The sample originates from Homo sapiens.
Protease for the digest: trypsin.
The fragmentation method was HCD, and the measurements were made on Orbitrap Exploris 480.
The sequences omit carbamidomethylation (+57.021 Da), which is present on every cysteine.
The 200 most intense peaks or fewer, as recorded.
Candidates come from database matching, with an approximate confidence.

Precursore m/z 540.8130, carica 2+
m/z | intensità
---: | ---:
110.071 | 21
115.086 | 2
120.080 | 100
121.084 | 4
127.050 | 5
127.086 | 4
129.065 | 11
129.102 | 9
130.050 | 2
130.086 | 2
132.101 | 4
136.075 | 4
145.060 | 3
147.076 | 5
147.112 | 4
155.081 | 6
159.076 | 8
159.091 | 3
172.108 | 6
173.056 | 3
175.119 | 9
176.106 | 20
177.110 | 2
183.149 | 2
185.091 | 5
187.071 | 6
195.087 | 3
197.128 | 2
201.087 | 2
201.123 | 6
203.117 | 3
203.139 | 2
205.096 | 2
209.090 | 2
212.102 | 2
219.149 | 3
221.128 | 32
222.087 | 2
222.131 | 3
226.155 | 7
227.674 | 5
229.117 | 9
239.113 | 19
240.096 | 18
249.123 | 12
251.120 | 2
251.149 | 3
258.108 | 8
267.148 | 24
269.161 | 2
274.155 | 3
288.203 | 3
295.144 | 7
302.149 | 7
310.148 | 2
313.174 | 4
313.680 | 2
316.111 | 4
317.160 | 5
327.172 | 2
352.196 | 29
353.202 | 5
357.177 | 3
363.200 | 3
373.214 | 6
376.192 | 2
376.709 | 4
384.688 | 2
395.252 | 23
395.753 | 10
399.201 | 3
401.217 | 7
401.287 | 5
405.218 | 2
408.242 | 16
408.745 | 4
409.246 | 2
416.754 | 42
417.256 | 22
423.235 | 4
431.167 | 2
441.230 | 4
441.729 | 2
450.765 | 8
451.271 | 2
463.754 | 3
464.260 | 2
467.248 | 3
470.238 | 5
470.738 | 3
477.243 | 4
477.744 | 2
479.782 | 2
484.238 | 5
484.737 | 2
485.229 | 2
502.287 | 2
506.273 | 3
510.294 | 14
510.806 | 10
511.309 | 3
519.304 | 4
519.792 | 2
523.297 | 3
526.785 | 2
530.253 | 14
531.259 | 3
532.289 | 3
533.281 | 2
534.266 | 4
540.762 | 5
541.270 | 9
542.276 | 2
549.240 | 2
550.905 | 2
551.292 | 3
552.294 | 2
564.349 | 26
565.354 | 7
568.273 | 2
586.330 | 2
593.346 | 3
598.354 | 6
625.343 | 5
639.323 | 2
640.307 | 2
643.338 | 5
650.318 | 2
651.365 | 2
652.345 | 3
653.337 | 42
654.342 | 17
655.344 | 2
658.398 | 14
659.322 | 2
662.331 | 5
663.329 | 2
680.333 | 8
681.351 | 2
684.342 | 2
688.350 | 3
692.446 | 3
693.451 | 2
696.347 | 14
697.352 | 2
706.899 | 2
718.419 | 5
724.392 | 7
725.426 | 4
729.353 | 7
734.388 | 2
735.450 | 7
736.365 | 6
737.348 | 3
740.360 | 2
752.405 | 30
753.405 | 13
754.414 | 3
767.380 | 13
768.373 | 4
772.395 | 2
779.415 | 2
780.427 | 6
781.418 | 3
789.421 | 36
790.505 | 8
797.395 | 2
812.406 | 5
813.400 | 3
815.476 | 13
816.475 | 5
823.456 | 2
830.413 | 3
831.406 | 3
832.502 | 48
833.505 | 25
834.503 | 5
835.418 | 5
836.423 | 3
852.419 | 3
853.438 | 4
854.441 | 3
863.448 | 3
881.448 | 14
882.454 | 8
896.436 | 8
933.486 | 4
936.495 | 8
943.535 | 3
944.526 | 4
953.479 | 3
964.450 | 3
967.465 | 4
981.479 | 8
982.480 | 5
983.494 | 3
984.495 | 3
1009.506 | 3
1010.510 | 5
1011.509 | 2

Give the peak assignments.
120.080 = Imm-F, 121.084 = Imm-F isotope, 136.075 = Imm-Y, 175.119 = y1, 221.128 = a2, 222.131 = a2 isotope, 249.123 = b2, 288.203 = y2, 401.287 = y3, 408.242 = y6-NH3(2+), 408.745 = y6-NH3(2+) isotope, 409.246 = y6-NH3(2+) 2nd isotope, 416.754 = y6(2+), 417.256 = y6(2+) isotope, 564.349 = y4, 565.354 = y4 isotope, 652.345 = a5, 662.331 = b5-H2O, 663.329 = b5-H2O isotope, 680.333 = b5, 718.419 = y5-NH3, 735.450 = y5, 815.476 = y6-NH3, 816.475 = y6-NH3 isotope, 832.502 = y6, 833.505 = y6 isotope, 834.503 = y6 2nd isotope

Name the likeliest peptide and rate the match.
FTPK(+43.01)YILR
Posterior probability: 90%

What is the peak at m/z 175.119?
The peak at m/z 175.119 is the ion y1, which here means the last residue (R), charge 1+.

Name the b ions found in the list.
b2 and b5.